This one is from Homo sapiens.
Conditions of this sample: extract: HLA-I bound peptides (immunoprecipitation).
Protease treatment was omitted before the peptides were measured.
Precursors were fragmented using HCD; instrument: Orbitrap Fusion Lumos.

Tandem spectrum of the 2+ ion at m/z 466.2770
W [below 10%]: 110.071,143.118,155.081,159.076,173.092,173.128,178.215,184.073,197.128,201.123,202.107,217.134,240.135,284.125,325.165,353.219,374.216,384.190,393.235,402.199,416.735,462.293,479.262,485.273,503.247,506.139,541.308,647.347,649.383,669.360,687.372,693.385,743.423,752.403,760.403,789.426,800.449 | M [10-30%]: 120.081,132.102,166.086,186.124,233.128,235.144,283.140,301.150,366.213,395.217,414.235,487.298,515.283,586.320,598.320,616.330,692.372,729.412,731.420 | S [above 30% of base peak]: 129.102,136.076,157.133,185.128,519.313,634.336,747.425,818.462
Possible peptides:
1) IALDGKTTI: 0.99
Mods: none; Precursor mass error: +0.9 ppm; Bond coverage: 6 of 8; Stretches of unproven order: K6-T8
What each peak is: 132.102 (y1); 157.133 (a2); 185.128 (b2); 186.124 (internal GK); 301.150 (internal DGK); 374.216 (y7++); 402.199 (internal DGKT); 414.235 (internal LDGK); 462.293 (y4); 519.313 (y5); 616.330 (y6-H2O); 634.336 (y6); 729.412 (y7-H2O); 747.425 (y7); 800.449 (b8); 818.462 (y8)